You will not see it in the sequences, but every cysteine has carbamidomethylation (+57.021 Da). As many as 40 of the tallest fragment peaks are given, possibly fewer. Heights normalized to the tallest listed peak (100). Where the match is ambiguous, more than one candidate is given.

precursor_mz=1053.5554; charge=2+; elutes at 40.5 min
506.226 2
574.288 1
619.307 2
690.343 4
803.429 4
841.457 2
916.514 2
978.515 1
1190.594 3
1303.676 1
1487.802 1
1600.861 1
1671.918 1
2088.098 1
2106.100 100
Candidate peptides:
1. AYEAALALLPDHGPVAGDLGR (prob. 90%)
Modifications: none; Molecular formula: C94H148N26O29; Calculated mass: 2105.0906 Da; Intensity explained: 98%; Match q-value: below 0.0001; Protein match: Protein FlbA (flbA, P21296); Residues: 113-133; Precursor neutral mass: 2105.096 Da; Order not fixed by the main ion series: A1-A4, P10-D11, G13-R21
Assigned peaks:
b5	506.23
b6	619.31
b7	690.34
b8	803.43
y9	841.46
b9	916.51
y10	978.52
y12	1190.59
y13	1303.68
y15	1487.80
y16	1600.86
y17	1671.92
p	2106.10

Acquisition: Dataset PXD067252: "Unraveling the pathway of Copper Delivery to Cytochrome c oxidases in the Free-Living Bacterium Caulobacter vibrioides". organism=Caulobacter vibrioides NA1000. The peptides come from proteins digested with trypsin. The spectra were recorded on timsTOF Pro.